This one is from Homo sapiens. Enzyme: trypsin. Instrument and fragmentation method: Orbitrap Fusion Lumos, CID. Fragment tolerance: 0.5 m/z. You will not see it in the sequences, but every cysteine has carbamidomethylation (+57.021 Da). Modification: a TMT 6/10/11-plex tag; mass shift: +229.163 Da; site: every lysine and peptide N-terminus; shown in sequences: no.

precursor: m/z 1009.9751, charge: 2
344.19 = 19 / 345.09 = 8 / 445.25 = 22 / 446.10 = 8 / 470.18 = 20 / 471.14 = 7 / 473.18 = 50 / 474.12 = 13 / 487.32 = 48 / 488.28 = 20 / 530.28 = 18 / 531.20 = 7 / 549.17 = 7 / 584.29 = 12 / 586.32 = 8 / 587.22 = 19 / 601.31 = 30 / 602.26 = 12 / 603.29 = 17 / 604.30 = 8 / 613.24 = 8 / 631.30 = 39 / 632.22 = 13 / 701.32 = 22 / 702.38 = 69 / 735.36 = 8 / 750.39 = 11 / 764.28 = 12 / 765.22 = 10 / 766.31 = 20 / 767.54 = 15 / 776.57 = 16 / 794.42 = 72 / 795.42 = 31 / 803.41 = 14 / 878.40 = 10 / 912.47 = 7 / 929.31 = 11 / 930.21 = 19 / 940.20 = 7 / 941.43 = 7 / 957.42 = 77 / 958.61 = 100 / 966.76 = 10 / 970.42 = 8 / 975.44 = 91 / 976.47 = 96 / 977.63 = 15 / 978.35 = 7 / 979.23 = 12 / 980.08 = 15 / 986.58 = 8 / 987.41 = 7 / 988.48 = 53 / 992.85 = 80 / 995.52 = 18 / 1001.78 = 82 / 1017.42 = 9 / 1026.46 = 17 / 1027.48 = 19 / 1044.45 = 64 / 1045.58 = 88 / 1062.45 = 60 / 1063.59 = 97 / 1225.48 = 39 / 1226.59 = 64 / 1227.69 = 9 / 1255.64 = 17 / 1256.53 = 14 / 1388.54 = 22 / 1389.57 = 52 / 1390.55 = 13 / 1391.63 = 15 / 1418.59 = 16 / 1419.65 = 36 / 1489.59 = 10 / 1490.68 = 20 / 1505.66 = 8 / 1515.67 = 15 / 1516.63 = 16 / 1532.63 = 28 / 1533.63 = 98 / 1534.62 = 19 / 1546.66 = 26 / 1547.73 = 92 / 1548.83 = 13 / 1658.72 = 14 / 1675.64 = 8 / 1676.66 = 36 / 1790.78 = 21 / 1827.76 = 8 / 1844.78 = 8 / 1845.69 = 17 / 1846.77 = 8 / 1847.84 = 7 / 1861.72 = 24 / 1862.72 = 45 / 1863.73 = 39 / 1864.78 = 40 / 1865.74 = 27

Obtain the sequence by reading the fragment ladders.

Since the precursor at m/z 1009.9751 has charge 2+, its neutral mass is 2017.936 Da.

Beginning at water plus a proton (19.018), read the y ions from the C-terminus:
y ion 487.32: +468.30 = an unread stretch
y ion 601.31: +113.99 = N
y ion 764.28: +162.97 = Y
y ion 878.40: +114.12 = N
y ion 975.44: +97.04 = P
y ion 1062.45: +87.01 = S
y ion 1225.48: +163.03 = Y
y ion 1388.54: +163.06 = Y
y ion 1489.59: +101.05 = T
y ion 1546.66: +57.07 = G
y ion 1675.64: +128.98 = E
How far from the last y ion to MH+? 343.30 = N with the terminal +229.16

We read the b series from the N-terminus, starting from a proton (1.007):
b1 344.19: +343.18 = N with the terminal +229.16
b2 473.18: +128.99 = E
b3 530.28: +57.10 = G
b4 631.30: +101.02 = T
b5 794.42: +163.12 = Y
b6 957.42: +163.00 = Y
b7 1044.45: +87.03 = S
b9 1255.64: +211.19 = perhaps N + P (order unknown)
b10 1418.59: +162.95 = Y
b11 1532.63: +114.04 = N
b ion 1844.78: +312.15 = tentatively R + R
From the final b ion to the full peptide (MH+, water subtracted): 156.15 = R

Putting the steps together: NEGTYYSPNYN[gap 312.15]R. This is not a full sequence.

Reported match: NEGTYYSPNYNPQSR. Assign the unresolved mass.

PQS weighs 312.143, for the gap of 312.15.
Total: 2017.933 Da calculated, 2017.936 Da from the precursor.

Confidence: 0.99
Peak assignments: 487.32 [y4]; 601.31 [y5]; 764.28 [y6]; 878.40 [y7]; 975.44 [y8]; 1062.45 [y9]; 1225.48 [y10]; 1388.54 [y11]; 1489.59 [y12]; 1546.66 [y13]; 1675.64 [y14]; 344.19 [b1]; 473.18 [b2]; 530.28 [b3]; 631.30 [b4]; 794.42 [b5]; 957.42 [b6]; 1044.45 [b7]; 1255.64 [b9]; 1418.59 [b10]; 1532.63 [b11]; 1844.78 [b14]; 470.18 [y4-NH3]; 584.29 [y5-NH3]; 1658.72 [y14-NH3]; 1026.46 [b7-H2O]; 1027.48 [b7-NH3]; 1515.67 [b11-NH3]; 1827.76 [b14-NH3]; 445.25 [a2]; 603.29 [a4]; 766.31 [a5]; 1001.78 [prec-NH3++]; 471.14 [y4-NH3 isotope]; 474.12 [b2 isotope]; 488.28 [y4 isotope]; 531.20 [b3 isotope]; 602.26 [y5 isotope]; 632.22 [b4 isotope]; 795.42 [b5 isotope]; 1256.53 [b9 isotope]; 1516.63 [b11-NH3 isotope]